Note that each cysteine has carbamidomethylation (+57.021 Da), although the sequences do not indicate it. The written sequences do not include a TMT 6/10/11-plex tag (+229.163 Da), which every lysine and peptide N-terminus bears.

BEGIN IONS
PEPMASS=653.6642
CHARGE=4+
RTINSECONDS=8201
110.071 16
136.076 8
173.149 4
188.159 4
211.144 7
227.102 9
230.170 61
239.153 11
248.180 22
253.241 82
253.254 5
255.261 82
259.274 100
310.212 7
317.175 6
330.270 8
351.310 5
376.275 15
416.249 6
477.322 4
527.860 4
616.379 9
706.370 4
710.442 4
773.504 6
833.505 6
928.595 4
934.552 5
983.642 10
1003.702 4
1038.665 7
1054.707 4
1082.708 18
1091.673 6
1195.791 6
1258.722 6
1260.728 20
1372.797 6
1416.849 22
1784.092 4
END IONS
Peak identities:
- 376.28: y(1)
- 1091.67: y(5)
- 1416.85: y(8)
- 416.25: b(1)
- 773.50: b(2)
- 983.64: b(4)
- 1082.71: b(5)
- 1195.79: b(6)
- 1054.71: a(5)
- 230.17: tag ion
Proposed sequence: WKPLVLPEVTQEKK
Conf.: 0.90
Error: -0.3 ppm
Protein: Poly [ADP-ribose] polymerase (MGAL_10B032600, A0A8B6CYA7)
Neutral mass: 2610.628 Da

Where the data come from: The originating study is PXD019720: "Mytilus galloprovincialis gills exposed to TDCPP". Sample: Mytilus galloprovincialis. Sample conditions: run type: fraction series; material: gills; mixed conditions: control, solvent control (acetone) and TDCPP 10 µg/L at 7 and 28 days; extract: high pH reversed-phase peptide fraction; fraction: fraction 8. Proteins were subjected to digestion with trypsin. Measurements were performed with LTQ Orbitrap Elite as the instrument.